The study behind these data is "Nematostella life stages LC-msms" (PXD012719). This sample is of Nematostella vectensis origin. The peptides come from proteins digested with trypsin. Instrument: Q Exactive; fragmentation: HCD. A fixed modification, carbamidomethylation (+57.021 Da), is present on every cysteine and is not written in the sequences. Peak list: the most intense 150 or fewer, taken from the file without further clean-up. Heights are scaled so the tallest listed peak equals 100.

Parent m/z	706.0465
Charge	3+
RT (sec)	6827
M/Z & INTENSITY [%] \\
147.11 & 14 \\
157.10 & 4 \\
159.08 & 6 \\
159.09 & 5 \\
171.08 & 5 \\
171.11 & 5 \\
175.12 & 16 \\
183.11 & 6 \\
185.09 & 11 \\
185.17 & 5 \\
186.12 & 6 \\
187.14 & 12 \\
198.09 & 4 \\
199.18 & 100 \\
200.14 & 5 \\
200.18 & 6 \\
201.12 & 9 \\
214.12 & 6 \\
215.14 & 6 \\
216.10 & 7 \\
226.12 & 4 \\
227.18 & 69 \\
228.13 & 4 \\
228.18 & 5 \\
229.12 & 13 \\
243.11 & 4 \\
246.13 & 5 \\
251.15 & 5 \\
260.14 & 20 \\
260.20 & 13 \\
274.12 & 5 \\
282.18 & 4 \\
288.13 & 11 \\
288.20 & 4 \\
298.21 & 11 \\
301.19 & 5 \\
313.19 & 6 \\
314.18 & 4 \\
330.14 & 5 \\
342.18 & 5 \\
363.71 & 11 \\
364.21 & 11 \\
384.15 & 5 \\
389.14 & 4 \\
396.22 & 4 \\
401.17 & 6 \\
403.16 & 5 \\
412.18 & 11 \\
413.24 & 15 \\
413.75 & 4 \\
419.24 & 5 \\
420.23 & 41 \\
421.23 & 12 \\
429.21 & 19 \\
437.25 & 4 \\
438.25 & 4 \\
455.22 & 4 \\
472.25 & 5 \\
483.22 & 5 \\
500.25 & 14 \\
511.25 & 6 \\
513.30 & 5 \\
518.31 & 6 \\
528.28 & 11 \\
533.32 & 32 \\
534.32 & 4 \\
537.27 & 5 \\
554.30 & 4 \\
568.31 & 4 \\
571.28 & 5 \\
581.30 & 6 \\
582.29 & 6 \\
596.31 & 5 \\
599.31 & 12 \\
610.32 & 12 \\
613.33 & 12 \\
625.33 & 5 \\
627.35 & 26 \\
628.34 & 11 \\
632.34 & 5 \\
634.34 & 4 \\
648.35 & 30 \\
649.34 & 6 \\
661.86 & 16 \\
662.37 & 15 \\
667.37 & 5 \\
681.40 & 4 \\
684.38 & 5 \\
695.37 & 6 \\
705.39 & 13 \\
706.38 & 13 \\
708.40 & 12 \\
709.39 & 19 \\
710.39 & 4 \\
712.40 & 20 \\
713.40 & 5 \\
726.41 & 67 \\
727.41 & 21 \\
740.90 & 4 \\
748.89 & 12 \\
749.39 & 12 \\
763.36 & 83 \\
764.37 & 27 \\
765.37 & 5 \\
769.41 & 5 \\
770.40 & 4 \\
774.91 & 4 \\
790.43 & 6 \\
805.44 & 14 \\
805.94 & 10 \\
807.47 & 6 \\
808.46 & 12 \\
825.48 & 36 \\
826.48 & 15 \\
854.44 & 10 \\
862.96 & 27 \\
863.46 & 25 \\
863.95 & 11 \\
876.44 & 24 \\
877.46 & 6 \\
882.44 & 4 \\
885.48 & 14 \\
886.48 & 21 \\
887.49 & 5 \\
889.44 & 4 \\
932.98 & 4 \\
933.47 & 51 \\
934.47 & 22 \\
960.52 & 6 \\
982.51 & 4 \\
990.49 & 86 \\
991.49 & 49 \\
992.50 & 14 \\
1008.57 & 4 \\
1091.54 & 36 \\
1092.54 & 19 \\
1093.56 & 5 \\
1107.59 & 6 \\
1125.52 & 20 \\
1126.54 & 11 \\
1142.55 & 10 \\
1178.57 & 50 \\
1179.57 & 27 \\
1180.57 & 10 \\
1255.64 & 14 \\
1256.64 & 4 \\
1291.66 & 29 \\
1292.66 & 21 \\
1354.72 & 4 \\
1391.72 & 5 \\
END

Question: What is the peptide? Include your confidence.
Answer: ILASGANVVLSTGGIDDLCLK (0.99)

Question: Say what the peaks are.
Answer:
- y1, 147.11
- y2, 260.20
- y3, 420.23
- y4, 533.32
- y6, 763.36
- y7, 876.44
- y8, 933.47
- y9, 990.49
- y10, 1091.54
- y11, 1178.57
- y12, 1291.66
- b2, 227.18
- b3, 298.21
- b6, 513.30
- b7, 627.35
- b8, 726.41
- b9, 825.48
- y10-H2O^2+, 537.27
- b7-NH3, 610.32
- b8-H2O, 708.40
- b8-NH3, 709.39
- b9-H2O, 807.47
- b9-NH3, 808.46
- b11-NH3, 1008.57
- a2, 199.18
- int AS, 159.08
- int GI, 171.11
- int LS-H2O, 183.11
- int NV-CO, 186.12
- int ASG-H2O, 198.09
- int LS, 201.12
- int NV, 214.12
- int ASG, 216.10
- int GGI, 228.13
- int ID, 229.12
- int GAN, 243.11
- int LC-CO, 246.13
- int LC, 274.12
- int NVV, 313.19
- int SGAN, 330.14
- int GANV, 342.18
- a2 M+1, 200.18
- b2 M+1, 228.18
- y3 M+1, 421.23
- y4 M+1, 534.32
- b8 M+1, 727.41
- y6 M+1, 764.37
- y6 M+2, 765.37
- b9 M+1, 826.48
- y8 M+1, 934.47
- y9 M+1, 991.49
- y9 M+2, 992.50
- y10 M+1, 1092.54
- y11 M+1, 1179.57
- y11 M+2, 1180.57
- y12 M+1, 1292.66

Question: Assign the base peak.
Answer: The signal at m/z 199.18 is annotated a2: the first 2 residues (IL), charge 1+, minus CO.

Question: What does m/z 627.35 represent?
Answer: m/z 627.35 corresponds to b7, i.e. the first 7 residues (ILASGAN), charge 1+.

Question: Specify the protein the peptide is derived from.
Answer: T-complex protein 1 subunit alpha (NEMVEDRAFT_v1g109595, A7S924), residues 228 to 248.

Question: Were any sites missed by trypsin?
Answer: No.